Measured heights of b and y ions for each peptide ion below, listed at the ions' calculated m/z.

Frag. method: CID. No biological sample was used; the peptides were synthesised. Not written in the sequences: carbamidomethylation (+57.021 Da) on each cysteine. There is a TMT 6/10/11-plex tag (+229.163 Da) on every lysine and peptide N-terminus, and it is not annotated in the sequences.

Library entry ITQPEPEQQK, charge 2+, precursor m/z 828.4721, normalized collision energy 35
343.2543 / 16.00 "b1" | 376.2757 / 8.00 "y1" | 429.7478 / 2.00 "y5++" | 444.3019 / 14.00 "b2" | 504.3343 / 6.00 "y2" | 542.7955 / 3.00 "y7++" | 572.3605 / 39.99 "b3" | 632.3929 / 14.00 "y3" | 669.4133 / 2.00 "b4" | 761.4355 / 2.00 "y4"
798.4559 / 33.01 "b5" | 858.4882 / 62.99 "y5" | 987.5308 / 4.00 "y6" | 1024.5513 / 10.00 "b7" | 1084.5836 / 100.00 "y7" | 1152.6099 / 5.00 "b8" | 1212.6422 / 3.00 "y8" | 1280.6685 / 6.00 "b9" | 1313.6898 / 29.00 "y9"

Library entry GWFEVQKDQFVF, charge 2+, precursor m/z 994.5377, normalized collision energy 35
473.2710 / 7.50 "b2" | 570.8162 / 1.25 "y7++" | 620.3394 / 8.75 "b3" | 655.3086 / 2.50 "y5" | 667.3871 / 17.50 "b7++" | 684.8717 / 2.50 "y9++" | 724.9006 / 87.50 "b8++" | 749.3820 / 13.75 "b4" | 758.4059 / 1.25 "y10++" | 788.9298 / 35.01 "b9++"
848.4504 / 54.98 "b5" | 851.4456 / 3.75 "y11++" | 862.4641 / 76.27 "b10++" | 911.9982 / 100.00 "b11++" | 976.5090 / 10.00 "b6" | 1012.5665 / 3.75 "y6" | 1140.6251 / 3.75 "y7" | 1239.6935 / 5.00 "y8" | 1368.7361 / 2.50 "y9" | 1448.7938 / 1.25 "b8"
1515.8044 / 1.25 "y10"

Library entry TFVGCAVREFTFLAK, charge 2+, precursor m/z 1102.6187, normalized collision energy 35
331.2179 / 12.00 "b1" | 376.2757 / 54.00 "y1" | 447.3128 / 49.00 "y2" | 478.2863 / 20.00 "b2" | 560.3969 / 35.01 "y3" | 577.3547 / 28.00 "b3" | 620.8662 / 4.00 "y8++" | 625.3317 / 1.00 "b9++" | 634.3762 / 8.00 "b4" | 670.4004 / 2.00 "y9++"
698.8658 / 3.00 "b10++" | 705.9189 / 9.00 "y10++" | 707.4653 / 33.01 "y4" | 749.3897 / 15.00 "b11++" | 785.9343 / 11.00 "y11++" | 794.4068 / 18.99 "b5" | 808.5130 / 32.01 "y5" | 814.4450 / 26.00 "y12++" | 822.9240 / 35.01 "b12++" | 863.9792 / 13.00 "y13++"
865.4440 / 36.01 "b6" | 879.4659 / 40.99 "b13++" | 914.9845 / 56.01 "b14++" | 937.5134 / 29.00 "y14++" | 955.5814 / 43.99 "y6" | 964.5123 / 35.01 "b7" | 1084.6240 / 77.98 "y7" | 1120.6135 / 20.00 "b8" | 1240.7251 / 27.00 "y8" | 1249.6560 / 33.01 "b9"
1339.7936 / 13.00 "y9" | 1396.7245 / 17.00 "b10" | 1410.8307 / 16.00 "y10" | 1497.7721 / 26.00 "b11" | 1570.8613 / 12.00 "y11" | 1627.8828 / 64.01 "y12" | 1644.8406 / 38.99 "b12" | 1726.9512 / 16.00 "y13" | 1757.9247 / 62.01 "b13" | 1828.9618 / 100.00 "b14"
1874.0197 / 16.00 "y14"

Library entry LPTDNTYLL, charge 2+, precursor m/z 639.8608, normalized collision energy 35
245.1860 / 27.76 "y2" | 343.2543 / 11.11 "b1" | 509.2970 / 27.76 "y4" | 871.4723 / 16.66 "b6" | 936.4673 / 11.11 "y8" | 1034.5356 / 100.00 "b7" | 1147.6196 / 5.56 "b8"

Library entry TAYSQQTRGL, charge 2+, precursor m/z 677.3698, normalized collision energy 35
287.6690 / 15.00 "y5++" | 331.2179 / 39.99 "b1" | 345.2245 / 9.00 "y3" | 351.6983 / 4.00 "y6++" | 395.2143 / 1.00 "y7++" | 402.2550 / 54.00 "b2" | 446.2722 / 20.00 "y4" | 476.7460 / 2.00 "y8++" | 512.2645 / 5.00 "y9++" | 565.3184 / 83.01 "b3"
574.3307 / 30.00 "y5" | 583.3118 / 100.00 "b8++" | 611.8225 / 27.00 "b9++" | 652.3503 / 45.00 "b4" | 702.3893 / 14.00 "y6" | 780.4089 / 56.01 "b5" | 789.4213 / 50.00 "y7" | 908.4675 / 56.01 "b6" | 952.4847 / 54.98 "y8" | 1009.5152 / 28.00 "b7"
1023.5218 / 68.02 "y9" | 1165.6163 / 2.00 "b8"